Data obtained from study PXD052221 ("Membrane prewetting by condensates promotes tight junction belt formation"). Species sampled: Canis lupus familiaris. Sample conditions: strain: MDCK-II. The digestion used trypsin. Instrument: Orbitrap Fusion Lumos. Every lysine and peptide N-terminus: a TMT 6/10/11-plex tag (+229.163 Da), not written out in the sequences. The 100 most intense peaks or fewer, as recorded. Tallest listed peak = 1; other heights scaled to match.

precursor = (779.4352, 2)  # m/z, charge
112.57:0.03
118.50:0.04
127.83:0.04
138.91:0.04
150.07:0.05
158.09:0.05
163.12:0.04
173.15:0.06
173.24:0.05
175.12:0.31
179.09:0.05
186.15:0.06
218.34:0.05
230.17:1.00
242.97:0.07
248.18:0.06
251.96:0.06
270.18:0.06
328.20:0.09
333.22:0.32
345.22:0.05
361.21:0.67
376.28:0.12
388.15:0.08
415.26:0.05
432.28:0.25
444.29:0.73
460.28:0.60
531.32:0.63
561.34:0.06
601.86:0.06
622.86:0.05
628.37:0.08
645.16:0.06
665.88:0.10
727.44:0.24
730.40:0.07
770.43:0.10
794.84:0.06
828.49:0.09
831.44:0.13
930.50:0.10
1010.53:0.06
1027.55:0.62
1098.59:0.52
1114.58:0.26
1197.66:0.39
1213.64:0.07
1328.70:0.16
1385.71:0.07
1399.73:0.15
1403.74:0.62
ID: MVAPVTGNDVGIR [secure]
Modifications: only the fixed ones; Molecular formula: C64[13C]4H117N18[15N]O20S; Calculated mass: 1556.8548 Da; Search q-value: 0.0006; Specificity: one end was not made by the enzyme
Peak annotations: 158.09: y1-NH3, 175.12: y1, 230.17: tag ion, 270.18: int(VGI), 328.20: y3-NH3, 333.22: a1, 345.22: y3, 361.21: b1, 388.15: int(TGND), 432.28: a2, 444.29: y4, 460.28: b2, 531.32: b3, 628.37: b4, 727.44: b5, 770.43: precursor-H2O++, 828.49: b6, 831.44: y8, 930.50: y9, 1010.53: y10-NH3, 1027.55: y10, 1098.59: y11, 1114.58: b9, 1197.66: y12, 1213.64: b10